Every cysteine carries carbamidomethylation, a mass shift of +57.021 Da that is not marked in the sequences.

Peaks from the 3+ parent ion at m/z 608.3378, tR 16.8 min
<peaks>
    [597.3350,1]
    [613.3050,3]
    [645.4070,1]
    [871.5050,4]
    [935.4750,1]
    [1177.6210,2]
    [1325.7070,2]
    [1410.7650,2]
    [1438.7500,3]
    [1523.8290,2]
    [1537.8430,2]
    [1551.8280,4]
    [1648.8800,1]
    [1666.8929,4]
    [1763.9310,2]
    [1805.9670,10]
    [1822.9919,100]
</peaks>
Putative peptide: RESTRPPQPEFLLPR, 99%
PTMs: none | Molecular formula: C81H131N25O23 | Theoretical neutral mass: 1821.9850 Da | Explained intensity: 88% | Bond coverage: 8 of 14 | Observed mass: 1821.992 Da | Order not shown by the fragments: S3-R5, P6-Q8, P9-E10, F11-L12
Fragment assignments:
1822.9919	prec
1551.8280	b13
871.5050	y7
1666.8929	y14
1438.7500	b12
613.3050	b5-NH3
1523.8290	a13
1537.8430	y13
597.3350	y10^2
1648.8800	b14
645.4070	y5
935.4750	b8-NH3

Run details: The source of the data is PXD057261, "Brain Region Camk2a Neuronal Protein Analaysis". Material from Mus musculus was analysed. Experimental condition: extract: BONCAT-labelled protein enrichment (DBCO beads). Protease used: trypsin. Mass spectrometer used: timsTOF Pro.